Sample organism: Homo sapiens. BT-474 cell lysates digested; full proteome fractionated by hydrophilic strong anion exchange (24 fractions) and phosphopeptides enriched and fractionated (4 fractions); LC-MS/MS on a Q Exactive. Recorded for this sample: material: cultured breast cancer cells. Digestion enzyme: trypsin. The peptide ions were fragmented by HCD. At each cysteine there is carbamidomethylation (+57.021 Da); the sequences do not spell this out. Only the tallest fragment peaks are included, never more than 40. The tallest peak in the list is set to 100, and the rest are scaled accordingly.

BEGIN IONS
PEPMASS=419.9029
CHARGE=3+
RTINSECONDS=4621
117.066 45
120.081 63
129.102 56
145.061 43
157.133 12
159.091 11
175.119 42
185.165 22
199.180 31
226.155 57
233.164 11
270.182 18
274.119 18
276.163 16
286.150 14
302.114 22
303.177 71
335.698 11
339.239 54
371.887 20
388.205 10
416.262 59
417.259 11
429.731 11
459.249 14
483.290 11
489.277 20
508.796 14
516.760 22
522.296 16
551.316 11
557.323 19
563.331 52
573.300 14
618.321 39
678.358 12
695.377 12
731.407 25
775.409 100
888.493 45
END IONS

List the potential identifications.
GSPKLPDFLQR - 0.99

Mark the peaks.
* 775.409 = y6
* 303.177 = y2
* 120.081 = imm. F
* 416.262 = y3
* 226.155 = int(PK)
* 339.239 = int(PKL)
* 563.331 = y4
* 117.066 = a2
* 888.493 = y7
* 145.061 = b2
* 175.119 = y1
* 371.887 = y9+++
* 557.323 = y9++
* 508.796 = y8++
* 286.150 = y2-NH3
* 695.377 = b7
* 678.358 = y5
* 483.290 = b5
* 551.316 = int(PKLPD)
* 388.205 = y6++